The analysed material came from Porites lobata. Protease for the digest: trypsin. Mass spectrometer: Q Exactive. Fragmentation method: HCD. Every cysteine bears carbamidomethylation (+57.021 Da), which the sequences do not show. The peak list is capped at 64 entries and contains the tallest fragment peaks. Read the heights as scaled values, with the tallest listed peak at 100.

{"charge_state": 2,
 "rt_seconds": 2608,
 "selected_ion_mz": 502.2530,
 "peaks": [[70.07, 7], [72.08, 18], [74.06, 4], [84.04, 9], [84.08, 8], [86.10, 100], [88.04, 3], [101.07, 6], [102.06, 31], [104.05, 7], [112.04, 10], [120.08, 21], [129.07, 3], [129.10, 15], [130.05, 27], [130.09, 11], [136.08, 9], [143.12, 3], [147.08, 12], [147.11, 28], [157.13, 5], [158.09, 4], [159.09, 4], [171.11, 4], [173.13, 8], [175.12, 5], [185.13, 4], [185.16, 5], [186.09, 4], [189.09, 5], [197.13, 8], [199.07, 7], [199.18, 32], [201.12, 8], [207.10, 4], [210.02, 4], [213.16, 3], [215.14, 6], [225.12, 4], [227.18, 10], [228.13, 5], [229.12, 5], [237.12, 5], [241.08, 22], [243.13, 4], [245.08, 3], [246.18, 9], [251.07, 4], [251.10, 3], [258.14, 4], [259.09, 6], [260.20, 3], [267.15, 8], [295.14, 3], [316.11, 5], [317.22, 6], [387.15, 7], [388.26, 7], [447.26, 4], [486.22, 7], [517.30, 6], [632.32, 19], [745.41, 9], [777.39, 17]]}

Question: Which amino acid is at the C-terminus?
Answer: K (lysine).

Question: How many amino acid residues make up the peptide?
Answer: Peptide length = 9 residues.

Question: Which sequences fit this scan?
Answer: [+42.0106]-SELDEAAVK
Confidence: 99%

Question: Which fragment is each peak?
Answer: 72.08 -> V immonium, 84.04 -> E-H2O immonium, 84.08 -> K-NH3 immonium, 86.10 -> L/I immonium, 88.04 -> D immonium, 102.06 -> a1, 129.10 -> y1-H2O, 130.05 -> b1, 130.09 -> y1-NH3, 143.12 -> int. AV-CO, 147.11 -> y1, 171.11 -> int. AV, 201.12 -> int. LD-CO, 215.14 -> int. EL-CO, 225.12 -> int. EL-H2O, 229.12 -> int. LD, 241.08 -> b2-H2O, 243.13 -> int. EL, 245.08 -> int. DE, 246.18 -> y2, 259.09 -> b2, 316.11 -> int. DEA, 317.22 -> y3, 387.15 -> int. DEAA, 388.26 -> y4, 517.30 -> y5, 632.32 -> y6, 745.41 -> y7